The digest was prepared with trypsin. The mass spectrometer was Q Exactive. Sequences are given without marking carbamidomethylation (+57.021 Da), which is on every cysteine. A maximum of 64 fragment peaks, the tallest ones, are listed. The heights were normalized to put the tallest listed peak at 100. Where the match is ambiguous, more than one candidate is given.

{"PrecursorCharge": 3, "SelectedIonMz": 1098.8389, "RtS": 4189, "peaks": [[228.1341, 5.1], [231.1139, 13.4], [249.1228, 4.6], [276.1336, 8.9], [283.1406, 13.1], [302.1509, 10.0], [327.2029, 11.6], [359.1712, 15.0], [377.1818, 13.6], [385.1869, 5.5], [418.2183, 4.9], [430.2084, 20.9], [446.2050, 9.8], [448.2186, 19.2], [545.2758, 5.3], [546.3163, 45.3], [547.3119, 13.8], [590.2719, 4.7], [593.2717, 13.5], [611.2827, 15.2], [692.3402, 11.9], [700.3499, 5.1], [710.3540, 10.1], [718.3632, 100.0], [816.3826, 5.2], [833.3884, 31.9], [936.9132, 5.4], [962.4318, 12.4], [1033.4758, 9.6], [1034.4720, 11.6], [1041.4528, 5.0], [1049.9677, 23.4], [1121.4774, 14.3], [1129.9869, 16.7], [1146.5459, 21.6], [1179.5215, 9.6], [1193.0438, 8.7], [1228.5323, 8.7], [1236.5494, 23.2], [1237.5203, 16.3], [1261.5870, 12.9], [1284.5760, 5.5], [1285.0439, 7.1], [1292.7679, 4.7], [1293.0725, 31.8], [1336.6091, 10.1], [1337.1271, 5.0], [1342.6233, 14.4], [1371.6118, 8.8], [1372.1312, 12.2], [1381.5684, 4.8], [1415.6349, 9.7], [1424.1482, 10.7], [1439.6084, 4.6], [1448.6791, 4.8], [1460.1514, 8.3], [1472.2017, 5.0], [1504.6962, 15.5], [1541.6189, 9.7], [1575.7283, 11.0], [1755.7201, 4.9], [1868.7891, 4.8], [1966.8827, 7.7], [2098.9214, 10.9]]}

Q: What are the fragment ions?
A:
- 228.1341: int IN
- 231.1139: int FT-H2O
- 249.1228: int FT
- 276.1336: b3+
- 327.2029: int VIN
- 359.1712: b4-H2O+
- 377.1818: b4+
- 430.2084: b5-H2O+
- 448.2186: b5+
- 546.3163: y4+
- 593.2717: b6-H2O+
- 611.2827: b6+
- 692.3402: b7-H2O+
- 700.3499: y6-H2O+
- 710.3540: b7+
- 718.3632: y6+
- 833.3884: y7+
- 936.9132: y17++
- 962.4318: y8+
- 1033.4758: y9+
- 1034.4720: y9+ isotope
- 1041.4528: y19-NH3++
- 1049.9677: y19++
- 1121.4774: y20-NH3++
- 1129.9869: y20++
- 1146.5459: y10+
- 1179.5215: y21++
- 1236.5494: y22++
- 1261.5870: y11+
- 1284.5760: y23-NH3++
- 1293.0725: y23++
- 1342.6233: y24++
- 1415.6349: y25-NH3++
- 1424.1482: y25++
- 1504.6962: y14+
- 1575.7283: y15+
- 2098.9214: y19+

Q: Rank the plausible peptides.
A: GAFTAYVINVCPECHAGSVDLAEN(deam)GDGRWK (confidence 99%)

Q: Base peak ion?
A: m/z 718.3632 is labelled y6+, which refers to the last 6 residues (GDGRWK), charge 1+.

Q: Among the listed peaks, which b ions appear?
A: b3, b4, b5, b6 and b7.

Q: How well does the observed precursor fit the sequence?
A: The m/z calculates to 1098.8363, so the error is +2.4 ppm.